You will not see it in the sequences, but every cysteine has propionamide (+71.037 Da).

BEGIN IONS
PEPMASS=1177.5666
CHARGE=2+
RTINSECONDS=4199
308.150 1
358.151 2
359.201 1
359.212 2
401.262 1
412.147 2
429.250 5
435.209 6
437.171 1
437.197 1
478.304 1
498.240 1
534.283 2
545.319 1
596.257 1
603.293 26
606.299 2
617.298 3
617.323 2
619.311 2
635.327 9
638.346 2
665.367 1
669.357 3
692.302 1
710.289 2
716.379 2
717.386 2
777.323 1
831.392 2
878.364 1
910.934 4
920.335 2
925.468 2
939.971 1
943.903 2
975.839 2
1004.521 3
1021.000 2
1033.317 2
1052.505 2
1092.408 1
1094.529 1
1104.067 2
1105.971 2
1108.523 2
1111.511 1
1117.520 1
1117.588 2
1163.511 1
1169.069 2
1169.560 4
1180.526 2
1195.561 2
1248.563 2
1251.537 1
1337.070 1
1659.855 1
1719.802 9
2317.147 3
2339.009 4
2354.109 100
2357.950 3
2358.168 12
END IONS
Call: FICVTPTTCSNTIDLPM(ox)SPR, very likely, 90%
Modifications: oxidation on M17; Elemental formula: C100H164N26O33S3; Calculated monoisotopic mass: 2353.1116 Da; Share of listed intensity explained: 27%; Backbone bonds with an ion: 9 of 19; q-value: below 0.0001; Observed mass: 2353.119 Da
Marked peaks:
* 603.293 = y5
* 1719.802 = y15
* 635.327 = b5
* 435.209 = b3
* 1169.560 = prec-17^2 iso1
* 910.934 = y16^2
* 534.283 = b4
* 1169.069 = prec-17^2
* 617.323 = b5-18
* 1108.523 = b9
* 831.392 = y7
* 716.379 = y6
* 1195.561 = b10
* 359.201 = y3

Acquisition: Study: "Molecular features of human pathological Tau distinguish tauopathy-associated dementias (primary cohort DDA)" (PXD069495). The sample was taken from Homo sapiens. The sample: material: cerebral cortex; clinical group: chronic traumatic encephalopathy; extract: sarkosyl-insoluble fraction. For digestion, trypsin was used. MS used: timsTOF Pro.